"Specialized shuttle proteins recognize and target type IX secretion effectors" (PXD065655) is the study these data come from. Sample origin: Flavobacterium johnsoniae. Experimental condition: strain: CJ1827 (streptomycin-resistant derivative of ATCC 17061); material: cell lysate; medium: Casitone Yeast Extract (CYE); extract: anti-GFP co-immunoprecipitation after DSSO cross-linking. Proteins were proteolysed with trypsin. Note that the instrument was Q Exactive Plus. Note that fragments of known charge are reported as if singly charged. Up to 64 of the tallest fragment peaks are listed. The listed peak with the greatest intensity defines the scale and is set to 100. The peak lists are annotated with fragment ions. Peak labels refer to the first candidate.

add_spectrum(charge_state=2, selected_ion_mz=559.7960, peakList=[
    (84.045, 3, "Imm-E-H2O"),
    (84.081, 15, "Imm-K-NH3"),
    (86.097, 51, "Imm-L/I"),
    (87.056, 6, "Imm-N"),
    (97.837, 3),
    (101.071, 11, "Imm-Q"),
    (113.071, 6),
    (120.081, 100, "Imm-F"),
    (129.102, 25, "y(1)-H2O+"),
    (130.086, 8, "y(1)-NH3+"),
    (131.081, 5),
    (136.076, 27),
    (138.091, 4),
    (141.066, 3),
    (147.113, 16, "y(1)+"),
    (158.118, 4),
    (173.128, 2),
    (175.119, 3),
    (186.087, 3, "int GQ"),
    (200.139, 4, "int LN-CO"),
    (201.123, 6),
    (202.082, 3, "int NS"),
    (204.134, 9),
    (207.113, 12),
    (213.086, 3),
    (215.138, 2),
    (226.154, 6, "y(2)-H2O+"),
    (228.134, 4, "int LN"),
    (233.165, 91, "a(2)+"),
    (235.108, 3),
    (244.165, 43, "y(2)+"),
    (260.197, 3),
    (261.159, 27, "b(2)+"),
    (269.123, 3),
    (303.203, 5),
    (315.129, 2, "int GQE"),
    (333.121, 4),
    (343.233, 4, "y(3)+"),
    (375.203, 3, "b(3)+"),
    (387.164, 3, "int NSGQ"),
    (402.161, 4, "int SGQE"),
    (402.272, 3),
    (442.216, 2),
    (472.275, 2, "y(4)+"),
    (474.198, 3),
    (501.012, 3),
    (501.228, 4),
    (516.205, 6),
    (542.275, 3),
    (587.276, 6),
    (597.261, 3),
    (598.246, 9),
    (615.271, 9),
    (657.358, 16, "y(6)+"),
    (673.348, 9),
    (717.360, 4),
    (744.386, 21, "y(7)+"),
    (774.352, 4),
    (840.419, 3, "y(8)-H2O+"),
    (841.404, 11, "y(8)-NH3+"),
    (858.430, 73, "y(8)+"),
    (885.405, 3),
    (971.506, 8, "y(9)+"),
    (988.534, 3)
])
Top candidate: FLNSGQEVPK (almost certain)
Modifications: none
Calculated mass: 1117.5768 Da
Precursor error: +0.6 ppm
Share of listed intensity explained: 76%
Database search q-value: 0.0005
Observed mass: 1117.577 Da
Order not shown by the fragments: G5-Q6